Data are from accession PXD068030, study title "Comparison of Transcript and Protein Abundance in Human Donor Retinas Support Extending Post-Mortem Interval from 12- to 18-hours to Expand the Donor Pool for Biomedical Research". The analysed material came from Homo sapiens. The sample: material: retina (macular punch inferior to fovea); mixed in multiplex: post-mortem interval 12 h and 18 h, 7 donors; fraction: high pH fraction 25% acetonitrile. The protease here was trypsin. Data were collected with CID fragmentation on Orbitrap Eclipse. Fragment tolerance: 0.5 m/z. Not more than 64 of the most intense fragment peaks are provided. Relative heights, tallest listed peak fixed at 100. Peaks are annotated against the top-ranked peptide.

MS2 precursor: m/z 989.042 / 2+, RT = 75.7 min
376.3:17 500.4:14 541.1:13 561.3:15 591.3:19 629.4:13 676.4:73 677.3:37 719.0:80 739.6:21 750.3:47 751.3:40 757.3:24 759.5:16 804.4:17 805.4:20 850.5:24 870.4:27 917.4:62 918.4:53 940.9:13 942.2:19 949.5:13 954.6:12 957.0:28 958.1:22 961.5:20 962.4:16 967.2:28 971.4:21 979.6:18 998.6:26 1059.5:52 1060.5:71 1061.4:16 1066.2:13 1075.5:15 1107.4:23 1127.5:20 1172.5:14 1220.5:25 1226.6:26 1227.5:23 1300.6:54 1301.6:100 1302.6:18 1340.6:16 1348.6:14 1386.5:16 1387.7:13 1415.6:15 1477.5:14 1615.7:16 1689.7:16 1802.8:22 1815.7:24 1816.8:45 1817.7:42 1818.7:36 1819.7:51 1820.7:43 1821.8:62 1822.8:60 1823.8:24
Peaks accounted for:
- y5, 629.4
- y6, 757.3
- y7, 870.4
- y8, 998.6
- y9, 1127.5
- y10, 1226.6
- y11, 1386.5
- y13, 1615.7
- b3, 591.3
- b5, 850.5
- b7, 1107.4
- b8, 1220.5
- b9, 1348.6
- b10, 1477.5
- b12, 1689.7
- b13, 1802.8
- b6-H2O, 961.5
- y10 iso1, 1227.5
- y11 iso1, 1387.7
Candidate: [TMTpro]-GTQC[Carbamidomethyl]VEQIQELVLR (very strong, 99%)
Chemical formula: C78[13C]7H146N22[15N]2O27S
Explained intensity: 20%
Protein match: BRCA2 and CDKN1A-interacting protein (BCCIP, Q9P287)